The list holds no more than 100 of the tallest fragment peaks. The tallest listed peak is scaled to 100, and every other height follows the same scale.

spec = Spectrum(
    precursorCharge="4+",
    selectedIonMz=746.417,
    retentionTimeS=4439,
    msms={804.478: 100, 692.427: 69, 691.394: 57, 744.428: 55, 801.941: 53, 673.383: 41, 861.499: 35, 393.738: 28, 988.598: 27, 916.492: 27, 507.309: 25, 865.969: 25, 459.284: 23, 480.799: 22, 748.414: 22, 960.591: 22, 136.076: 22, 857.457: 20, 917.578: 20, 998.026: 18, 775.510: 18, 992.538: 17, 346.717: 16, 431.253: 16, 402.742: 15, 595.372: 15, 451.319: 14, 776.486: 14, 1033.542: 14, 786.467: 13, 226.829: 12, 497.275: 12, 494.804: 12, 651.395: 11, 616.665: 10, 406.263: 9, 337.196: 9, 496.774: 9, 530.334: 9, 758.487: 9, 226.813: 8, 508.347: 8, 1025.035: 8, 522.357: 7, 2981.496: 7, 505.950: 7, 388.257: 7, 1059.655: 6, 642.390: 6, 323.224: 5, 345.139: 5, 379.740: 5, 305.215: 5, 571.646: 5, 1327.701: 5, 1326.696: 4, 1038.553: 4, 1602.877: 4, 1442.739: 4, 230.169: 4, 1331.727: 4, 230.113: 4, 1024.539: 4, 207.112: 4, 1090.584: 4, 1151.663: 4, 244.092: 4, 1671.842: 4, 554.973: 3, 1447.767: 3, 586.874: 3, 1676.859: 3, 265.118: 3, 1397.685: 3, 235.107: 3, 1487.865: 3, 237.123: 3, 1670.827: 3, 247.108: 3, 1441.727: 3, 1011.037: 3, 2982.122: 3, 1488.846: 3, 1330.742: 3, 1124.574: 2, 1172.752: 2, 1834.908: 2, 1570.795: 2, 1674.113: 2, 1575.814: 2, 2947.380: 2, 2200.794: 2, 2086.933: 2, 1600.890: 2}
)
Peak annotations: 136.076 -> imm. Y | 207.112 -> internal AY-CO | 230.113 -> internal TQ | 235.107 -> internal AY | 237.123 -> internal YT-CO | 244.092 -> internal QD | 247.108 -> internal YT-H2O | 265.118 -> internal YT | 305.215 -> cleaved tag | 345.139 -> internal TQD | 388.257 -> y4^2+ | 406.263 -> b1 | 480.799 -> y6^2+ | 507.309 -> b2 | 530.334 -> y7^2+ | 586.874 -> y8^2+ | 642.390 -> y9-H2O^2+ | 651.395 -> y9^2+ | 673.383 -> b4-H2O | 691.394 -> b4 | 744.428 -> y11^2+ | 758.487 -> y4-NH3 | 775.510 -> y4 | 776.486 -> a5 | 786.467 -> b5-H2O | 801.941 -> y12^2+ | 804.478 -> b5 | 857.457 -> y13-NH3^2+ | 865.969 -> y13^2+ | 916.492 -> y14^2+ | 960.591 -> y6 | 988.598 -> b7 | 998.026 -> y15^2+ | 1024.539 -> y16-H2O^2+ | 1025.035 -> y16-NH3^2+ | 1033.542 -> y16^2+ | 1059.655 -> y7 | 1151.663 -> b8 | 1172.752 -> y8 | 1602.877 -> y12
Candidate: (+304.21)-TTPSIIAYTQDGET(+27.99)LVGQPAK(+304.21)R [good]
Intensity explained: 58% | Precursor neutral mass: 2981.639 Da | Residues the ladder does not order: P3-S4, G12-E13, G17-Q18, P19-R22

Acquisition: For digestion, trypsin was used. Instrument for these spectra: Orbitrap Fusion Lumos.